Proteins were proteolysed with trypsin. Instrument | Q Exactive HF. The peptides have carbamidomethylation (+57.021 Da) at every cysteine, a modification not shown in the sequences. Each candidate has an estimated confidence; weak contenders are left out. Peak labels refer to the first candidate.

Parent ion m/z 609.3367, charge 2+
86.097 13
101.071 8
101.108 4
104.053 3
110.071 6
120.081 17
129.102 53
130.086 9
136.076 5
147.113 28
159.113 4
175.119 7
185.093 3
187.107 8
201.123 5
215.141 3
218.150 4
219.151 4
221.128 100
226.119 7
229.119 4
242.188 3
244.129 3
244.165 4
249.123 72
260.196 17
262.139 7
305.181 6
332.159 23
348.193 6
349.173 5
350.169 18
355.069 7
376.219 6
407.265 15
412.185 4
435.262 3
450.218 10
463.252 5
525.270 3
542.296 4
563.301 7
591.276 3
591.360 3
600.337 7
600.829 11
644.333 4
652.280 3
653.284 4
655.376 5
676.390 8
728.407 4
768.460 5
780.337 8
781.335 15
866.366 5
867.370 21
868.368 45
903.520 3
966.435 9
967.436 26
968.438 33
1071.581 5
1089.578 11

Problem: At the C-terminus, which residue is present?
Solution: K, that is, lysine.

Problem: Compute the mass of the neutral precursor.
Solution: 1216.659 Da = 2 × (m/z − 1.00728).

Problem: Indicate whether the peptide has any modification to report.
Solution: Nope.

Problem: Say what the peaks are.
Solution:
m/z 147.113: y1+
m/z 262.139: y2+
m/z 349.173: y3+
m/z 450.218: y4+
m/z 563.301: y5+
m/z 676.390: y6+
m/z 903.520: y8+
m/z 1089.578: y10+
m/z 542.296: b5+
m/z 655.376: b6+
m/z 768.460: b7+
m/z 435.262: b8++
m/z 1071.581: b10+
m/z 129.102: y1-H2O+
m/z 130.086: y1-NH3+
m/z 244.129: y2-H2O+
m/z 412.185: b4-NH3+
m/z 525.270: b5-NH3+
m/z 376.219: b7-NH3++
m/z 101.108: a1+
m/z 600.337: parent-H2O++
m/z 600.829: parent-NH3++
m/z 86.097: Imm-L/I

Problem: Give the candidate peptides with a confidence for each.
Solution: KGENIIITSDK (confidence 90%)

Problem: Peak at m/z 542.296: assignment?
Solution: The annotation at m/z 542.296 is b5+, which stands for the first 5 residues (KGENI), charge 1+.

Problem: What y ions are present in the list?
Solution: y1, y2, y3, y4, y5, y6, y8 and y10.

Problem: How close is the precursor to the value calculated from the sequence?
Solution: Against the calculated m/z of 609.3404, the error is -6.1 ppm.